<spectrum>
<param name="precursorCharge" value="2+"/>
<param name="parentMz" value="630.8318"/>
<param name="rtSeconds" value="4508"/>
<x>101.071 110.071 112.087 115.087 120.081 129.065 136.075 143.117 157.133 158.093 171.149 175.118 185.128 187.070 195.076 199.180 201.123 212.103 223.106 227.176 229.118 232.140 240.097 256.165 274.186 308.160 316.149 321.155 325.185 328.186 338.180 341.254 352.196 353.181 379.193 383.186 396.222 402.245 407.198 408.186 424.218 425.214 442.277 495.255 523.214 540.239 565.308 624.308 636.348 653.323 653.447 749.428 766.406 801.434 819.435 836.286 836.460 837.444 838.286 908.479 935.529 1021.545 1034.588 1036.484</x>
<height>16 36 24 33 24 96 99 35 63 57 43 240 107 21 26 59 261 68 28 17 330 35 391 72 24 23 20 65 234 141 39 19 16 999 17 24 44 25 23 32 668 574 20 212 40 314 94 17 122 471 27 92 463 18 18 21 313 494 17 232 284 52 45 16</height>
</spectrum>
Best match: (-17.03)-QQLAALIDSYR
Certainty: 99%
Other contenders: none
Calculated mass: 1259.6510 Da; Matched intensity: 78%; Bonds covered: 9 of 10; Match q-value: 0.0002; Residues whose order the peaks leave open: Q1-Q2
Fragment assignments: immonium Q (101.071); immonium R-NH3 (112.087); immonium Y (136.075); int(LA-CO) (157.133); y1-NH3 (158.093); y1 (175.118); int(LA) (185.128); int(LI-CO) (199.180); int(ID-CO) (201.123); a2 (212.103); int(LI) (227.176); int(ID) (229.118); b2 (240.097); int(LAA) (256.165); int(IDS) (316.149); y2-NH3 (321.155); a3 (325.185); y2 (338.180); b3 (353.181); a4 (396.222); y3-NH3 (408.186); b4 (424.218); y3 (425.214); b5 (495.255); y4-NH3 (523.214); y4 (540.239); y5 (653.323); y6 (766.406); y7 (837.444); y8 (908.479)

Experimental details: Protease for the digest: trypsin. Fragment spectra were generated by HCD and measured on Q Exactive HF.